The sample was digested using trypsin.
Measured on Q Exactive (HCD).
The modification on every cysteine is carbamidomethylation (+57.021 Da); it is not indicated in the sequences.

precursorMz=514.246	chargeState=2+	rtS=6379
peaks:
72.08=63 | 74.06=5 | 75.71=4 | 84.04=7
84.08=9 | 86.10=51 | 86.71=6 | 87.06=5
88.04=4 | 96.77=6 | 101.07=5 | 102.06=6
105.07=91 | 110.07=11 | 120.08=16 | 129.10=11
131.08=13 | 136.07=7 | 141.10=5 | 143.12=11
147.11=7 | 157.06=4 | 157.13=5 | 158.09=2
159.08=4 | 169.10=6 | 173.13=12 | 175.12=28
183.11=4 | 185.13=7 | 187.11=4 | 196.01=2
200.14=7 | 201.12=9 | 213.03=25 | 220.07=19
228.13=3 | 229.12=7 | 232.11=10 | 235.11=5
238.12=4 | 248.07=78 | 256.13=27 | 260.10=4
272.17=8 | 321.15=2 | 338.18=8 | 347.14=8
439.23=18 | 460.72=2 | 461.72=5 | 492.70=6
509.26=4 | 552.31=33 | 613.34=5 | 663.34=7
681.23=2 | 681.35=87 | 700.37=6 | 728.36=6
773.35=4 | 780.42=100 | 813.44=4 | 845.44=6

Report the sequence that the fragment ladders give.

For precursor m/z 514.246 and charge 2+: neutral mass 1026.477 Da.

In the y series, reading runs from the C-terminus and begins at water plus a proton (19.018):
y1 175.12: +156.10 = R
y2 338.18: +163.06 = Y
y3 439.23: +101.05 = T
y4 552.31: +113.08 = L/I
y5 681.35: +129.04 = E
y6 780.42: +99.07 = V
Step from the final y ion to the whole peptide (MH+): 247.06 = tentatively C(+57.02) + S, order unknown

The b ions, taken from the N-terminus, build up from a proton (1.007):
b2 248.07: +247.06 = tentatively C(+57.02) + S, order unknown
b3 347.14: +99.07 = V

Sequence with mass gaps: [gap 247.06]VELTYR. L is written for L/I.

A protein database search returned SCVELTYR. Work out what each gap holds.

The gap of 247.06 is SC[Carbamidomethyl], calculated 247.063.
Peptide mass: 1026.480 Da (calculated).

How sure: 99%
Ions assigned: imm. V (72.08), imm. T (74.06), imm. E-18 (84.04), imm. L/I (86.10), imm. E (102.06), imm. Y (136.07), y1-17 (158.09), y1 (175.12), internal-VE-28 (201.12), a2 (220.07), internal-VE (229.12), internal-CV-28 (232.11), b2 (248.07), internal-CV (260.10), y2-17 (321.15), y2 (338.18), b3 (347.14), y3 (439.23), y7-18^2 (461.72), y4 (552.31), y5-18 (663.34), y5 (681.35), y6 (780.42)